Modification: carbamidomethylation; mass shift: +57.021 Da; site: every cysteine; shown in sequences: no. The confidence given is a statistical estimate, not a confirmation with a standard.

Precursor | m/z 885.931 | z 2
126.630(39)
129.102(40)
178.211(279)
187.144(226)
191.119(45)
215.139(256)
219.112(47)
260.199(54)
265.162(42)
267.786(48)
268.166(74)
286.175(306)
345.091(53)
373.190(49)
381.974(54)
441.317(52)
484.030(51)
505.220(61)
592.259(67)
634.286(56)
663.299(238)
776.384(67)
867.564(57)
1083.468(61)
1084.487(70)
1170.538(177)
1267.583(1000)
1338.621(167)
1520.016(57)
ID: TLAFAPSGSYLASAGDDK 99%
PTMs: none; Formula: C78H119N19O28; Monoisotopic mass: 1769.8472 Da; Taxon: Trichoplusia ni; Observed mass: 1769.847 Da
Fragment annotation: y1-H2O at 129.10, a2 at 187.14, int(AF-CO) at 191.12, b2 at 215.14, int(AF) at 219.11, b3-H2O at 268.17, b3 at 286.18, y5 at 505.22, y6 at 592.26, y13++ at 634.29, y7 at 663.30, y8 at 776.38, y12 at 1170.54, y13 at 1267.58, y14 at 1338.62

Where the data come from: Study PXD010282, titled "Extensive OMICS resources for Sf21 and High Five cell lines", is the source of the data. Organisms in this study: Spodoptera frugiperda and Trichoplusia ni. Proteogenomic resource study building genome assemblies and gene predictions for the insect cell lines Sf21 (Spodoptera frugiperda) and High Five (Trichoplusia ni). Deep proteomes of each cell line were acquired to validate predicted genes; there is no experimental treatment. Sample details: strain: High Five; material: cells; extract: tryptic peptides, high pH reversed-phase prefractionated; method: MaxQuant Andromeda peak list, HCD FTMS. Enzyme: trypsin. Charge deconvolution was applied to those fragments whose charge was readable.